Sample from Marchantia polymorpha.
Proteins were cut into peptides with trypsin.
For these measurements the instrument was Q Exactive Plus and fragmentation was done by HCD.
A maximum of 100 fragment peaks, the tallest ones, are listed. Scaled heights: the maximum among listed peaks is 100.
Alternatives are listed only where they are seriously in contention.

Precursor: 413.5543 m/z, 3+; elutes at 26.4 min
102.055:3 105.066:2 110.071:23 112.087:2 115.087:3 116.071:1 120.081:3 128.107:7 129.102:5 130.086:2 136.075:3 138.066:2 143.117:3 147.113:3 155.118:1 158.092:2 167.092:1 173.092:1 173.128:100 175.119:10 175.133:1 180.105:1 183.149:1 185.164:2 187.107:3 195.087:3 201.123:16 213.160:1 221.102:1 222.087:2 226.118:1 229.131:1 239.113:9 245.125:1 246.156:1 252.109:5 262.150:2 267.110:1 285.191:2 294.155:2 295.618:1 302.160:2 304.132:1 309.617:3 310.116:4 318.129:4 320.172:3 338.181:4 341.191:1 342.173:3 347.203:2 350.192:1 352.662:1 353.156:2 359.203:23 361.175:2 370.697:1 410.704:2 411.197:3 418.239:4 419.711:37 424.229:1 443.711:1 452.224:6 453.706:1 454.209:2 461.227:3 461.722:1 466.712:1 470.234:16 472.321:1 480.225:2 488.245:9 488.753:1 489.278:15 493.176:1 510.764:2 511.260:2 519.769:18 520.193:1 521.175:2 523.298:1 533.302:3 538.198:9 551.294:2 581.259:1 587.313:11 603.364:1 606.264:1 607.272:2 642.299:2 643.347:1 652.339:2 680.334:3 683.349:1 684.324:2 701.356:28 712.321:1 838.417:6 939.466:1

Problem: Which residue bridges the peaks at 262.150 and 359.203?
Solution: Taking the difference yields 97.053, in agreement with proline (P), residue mass 97.053.

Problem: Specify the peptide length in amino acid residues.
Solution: Peptide length = 11 residues.

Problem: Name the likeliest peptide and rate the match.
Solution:
1. SIVTHNVEPSR, probability 99%

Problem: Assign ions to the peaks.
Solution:
175.12	y1
262.15	y2
359.20	y3
180.11	y3 2+
488.25	y4
587.31	y5
701.36	y6
838.42	y7
419.71	y7 2+
939.47	y8
470.23	y8 2+
519.77	y9 2+
201.12	b2
652.34	b6
158.09	y1-NH3
245.13	y2-NH3
341.19	y3-H2O
342.17	y3-NH3
683.35	y6-H2O
684.32	y6-NH3
410.70	y7-H2O 2+
411.20	y7-NH3 2+
461.23	y8-H2O 2+
461.72	y8-NH3 2+
510.76	y9-H2O 2+
511.26	y9-NH3 2+
173.13	a2
185.16	int(IV-CO)
213.16	int(IV)
221.10	int(TH-H2O)
239.11	int(TH)
320.17	int(VTH-H2O)
338.18	int(VTH)
353.16	int(THN)
452.22	int(VTHN)
102.06	E immonium
110.07	H immonium
112.09	R-NH3 immonium
Probably mixed in: GGHDGNPLAATAR [z=3] - y2 246.16, b3 252.11, y3 347.20, y4 418.24, y5 489.28, b6 538.20